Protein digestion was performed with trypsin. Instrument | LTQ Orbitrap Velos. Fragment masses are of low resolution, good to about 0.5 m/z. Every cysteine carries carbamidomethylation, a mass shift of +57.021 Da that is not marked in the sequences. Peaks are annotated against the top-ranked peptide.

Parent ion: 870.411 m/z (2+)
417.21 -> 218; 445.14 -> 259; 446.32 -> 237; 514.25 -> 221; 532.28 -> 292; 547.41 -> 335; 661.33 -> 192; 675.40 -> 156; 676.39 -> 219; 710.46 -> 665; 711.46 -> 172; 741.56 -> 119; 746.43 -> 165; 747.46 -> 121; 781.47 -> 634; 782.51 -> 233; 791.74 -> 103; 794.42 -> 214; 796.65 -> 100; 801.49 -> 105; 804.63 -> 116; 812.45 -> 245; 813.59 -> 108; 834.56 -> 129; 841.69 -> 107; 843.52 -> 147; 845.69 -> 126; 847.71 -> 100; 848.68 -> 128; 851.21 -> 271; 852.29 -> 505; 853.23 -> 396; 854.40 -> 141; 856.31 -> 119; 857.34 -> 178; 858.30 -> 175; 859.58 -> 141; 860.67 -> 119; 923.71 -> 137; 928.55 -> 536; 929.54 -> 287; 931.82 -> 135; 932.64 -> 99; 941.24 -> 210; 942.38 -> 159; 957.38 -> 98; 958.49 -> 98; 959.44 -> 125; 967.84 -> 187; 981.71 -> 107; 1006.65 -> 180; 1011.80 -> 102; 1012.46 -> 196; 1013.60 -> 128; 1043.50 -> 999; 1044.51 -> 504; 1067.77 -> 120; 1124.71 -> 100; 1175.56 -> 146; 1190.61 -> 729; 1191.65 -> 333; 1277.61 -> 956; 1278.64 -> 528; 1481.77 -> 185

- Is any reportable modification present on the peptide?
  None.

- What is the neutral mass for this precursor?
  That works out to 1738.807 Da: (m/z − 1.00728) × 2.

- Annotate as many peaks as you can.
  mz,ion
446.32,y4
547.41,y5 +T
710.46,y6 +Y
781.47,y7 +A
928.55,y8 +F
1043.50,y9 +D
1190.61,y10 +F
1277.61,y11 +S
1481.77,y13 +GF
741.56,y13++
812.45,b7
959.44,b8 +F
445.14,b4-H2O
532.28,b5-H2O
1012.46,b9-H2O
1175.56,b10-H2O
711.46,y6 iso1
782.51,y7 iso1
813.59,b7 iso1
929.54,y8 iso1
1013.60,b9-H2O iso1
1044.51,y9 iso1
1191.65,y10 iso1
1278.64,y11 iso1

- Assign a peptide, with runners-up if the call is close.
  EEGFSFDFAYTSVLK
Estimated probability: 99%
Lower-ranked matches: none

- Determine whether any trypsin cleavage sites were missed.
  Missed sites: 0.

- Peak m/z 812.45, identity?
  What appears at m/z 812.45 is b7, namely the first 7 residues (EEGFSFD), charge 1+.

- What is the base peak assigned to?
  The peak at m/z 1043.50 is y9: the last 9 residues (DFAYTSVLK), charge 1+.